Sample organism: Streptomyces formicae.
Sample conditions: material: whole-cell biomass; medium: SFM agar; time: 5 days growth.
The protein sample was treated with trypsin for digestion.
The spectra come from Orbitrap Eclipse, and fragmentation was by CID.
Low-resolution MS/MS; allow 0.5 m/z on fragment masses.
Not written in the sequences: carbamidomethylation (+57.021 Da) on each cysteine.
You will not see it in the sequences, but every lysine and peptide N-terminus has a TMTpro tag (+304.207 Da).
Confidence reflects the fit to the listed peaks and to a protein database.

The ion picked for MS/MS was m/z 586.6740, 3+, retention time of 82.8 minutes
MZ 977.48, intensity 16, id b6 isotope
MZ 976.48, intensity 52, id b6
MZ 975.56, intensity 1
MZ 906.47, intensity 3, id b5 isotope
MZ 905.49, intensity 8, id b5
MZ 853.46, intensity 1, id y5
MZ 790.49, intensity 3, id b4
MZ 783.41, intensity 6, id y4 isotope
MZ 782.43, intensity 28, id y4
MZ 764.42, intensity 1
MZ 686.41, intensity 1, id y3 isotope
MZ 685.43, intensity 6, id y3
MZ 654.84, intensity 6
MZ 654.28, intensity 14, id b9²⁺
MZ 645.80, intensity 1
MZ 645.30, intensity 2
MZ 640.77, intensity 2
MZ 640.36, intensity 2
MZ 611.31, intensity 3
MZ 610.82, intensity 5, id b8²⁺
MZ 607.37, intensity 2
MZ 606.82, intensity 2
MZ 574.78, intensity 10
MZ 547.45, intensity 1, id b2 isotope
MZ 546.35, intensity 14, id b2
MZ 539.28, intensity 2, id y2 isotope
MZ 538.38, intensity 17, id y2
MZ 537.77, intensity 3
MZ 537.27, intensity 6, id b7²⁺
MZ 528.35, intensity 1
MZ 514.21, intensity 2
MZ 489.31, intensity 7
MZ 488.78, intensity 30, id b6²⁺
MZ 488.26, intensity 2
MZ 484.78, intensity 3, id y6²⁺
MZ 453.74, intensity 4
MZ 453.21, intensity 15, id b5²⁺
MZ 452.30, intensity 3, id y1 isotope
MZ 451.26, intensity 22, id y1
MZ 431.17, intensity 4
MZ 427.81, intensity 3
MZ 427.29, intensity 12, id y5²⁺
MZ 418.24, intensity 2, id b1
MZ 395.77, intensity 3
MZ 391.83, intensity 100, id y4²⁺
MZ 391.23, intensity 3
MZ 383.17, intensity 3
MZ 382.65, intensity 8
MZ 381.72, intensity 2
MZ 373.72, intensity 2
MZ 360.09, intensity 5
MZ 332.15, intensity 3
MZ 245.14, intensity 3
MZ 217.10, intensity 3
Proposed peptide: IQPFDAPFSK
Confidence in the match: 99%
Modifications: only the fixed ones; Formula: C71[13C]14H130N14[15N]4O21; Calculated mass: 1757.0009 Da; Precursor mass error: -0.4 ppm; Bond coverage: 8 of 9; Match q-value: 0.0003; Protein: Putative secreted protease (KY5_3060c, A0A291Q939); Protein's organism: Streptomyces formicae; Observed mass: 1757.000 Da; Order taken from the database: P3-F4